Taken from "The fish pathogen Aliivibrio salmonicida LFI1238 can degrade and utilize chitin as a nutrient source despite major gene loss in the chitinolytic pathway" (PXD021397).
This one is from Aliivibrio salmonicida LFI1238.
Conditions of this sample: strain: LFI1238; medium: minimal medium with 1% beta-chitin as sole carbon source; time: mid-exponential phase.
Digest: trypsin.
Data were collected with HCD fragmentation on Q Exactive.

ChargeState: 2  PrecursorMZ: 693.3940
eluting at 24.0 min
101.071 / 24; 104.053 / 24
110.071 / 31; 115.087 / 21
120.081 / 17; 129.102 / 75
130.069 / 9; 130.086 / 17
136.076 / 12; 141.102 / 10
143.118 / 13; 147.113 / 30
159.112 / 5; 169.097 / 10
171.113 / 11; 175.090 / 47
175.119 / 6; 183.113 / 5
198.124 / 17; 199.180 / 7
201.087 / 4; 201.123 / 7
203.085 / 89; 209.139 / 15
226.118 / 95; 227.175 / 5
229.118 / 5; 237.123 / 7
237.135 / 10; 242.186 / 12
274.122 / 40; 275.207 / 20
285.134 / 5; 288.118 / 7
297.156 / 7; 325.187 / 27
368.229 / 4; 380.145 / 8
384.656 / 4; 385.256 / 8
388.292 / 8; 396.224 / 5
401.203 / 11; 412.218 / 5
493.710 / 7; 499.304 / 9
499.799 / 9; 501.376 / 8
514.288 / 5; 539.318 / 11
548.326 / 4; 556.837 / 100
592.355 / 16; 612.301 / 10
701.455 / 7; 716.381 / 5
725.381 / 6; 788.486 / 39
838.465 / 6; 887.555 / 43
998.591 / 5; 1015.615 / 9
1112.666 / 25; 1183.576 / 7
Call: MAAPQVSAEILKK
Probability: 0.99
Molecular formula: C61H108N16O18S
Precursor error: -1.0 ppm
Backbone bonds with an ion: 10 of 12
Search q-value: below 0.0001
Source protein: Chaperone protein DnaK (dnaK, B6EKA1)
Location: 109-121
Species: Aliivibrio salmonicida
Observed mass: 1384.773 Da
Residues whose order the peaks leave open: M1-A2, A8-E9
Peak assignments: 101.071 [imm Q], 104.053 [imm M], 129.102 [y1-H2O], 130.086 [y1-NH3], 141.102 [int(AP-CO)], 147.113 [y1], 169.097 [int(AP)], 175.090 [a2], 198.124 [int(PQ-CO)], 199.180 [int(IL-CO)], 201.087 [int(AE)], 203.085 [b2], 226.118 [int(PQ)], 227.175 [int(IL)], 242.186 [int(LK)], 274.122 [b3], 275.207 [y2], 288.118 [int(SAE)], 297.156 [int(APQ)], 325.187 [int(PQV)], 388.292 [y3], 396.224 [int(APQV)], 401.203 [int(SAEI)], 412.218 [int(PQVS)], 499.304 [y9-H2O++], 499.799 [y9-NH3++], 501.376 [y4], 548.326 [y10-NH3++], 556.837 [y10++], 592.355 [y11++], 612.301 [int(PQVSAE)], 701.455 [y6], 788.486 [y7], 887.555 [y8], 998.591 [y9-NH3], 1015.615 [y9], 1112.666 [y10]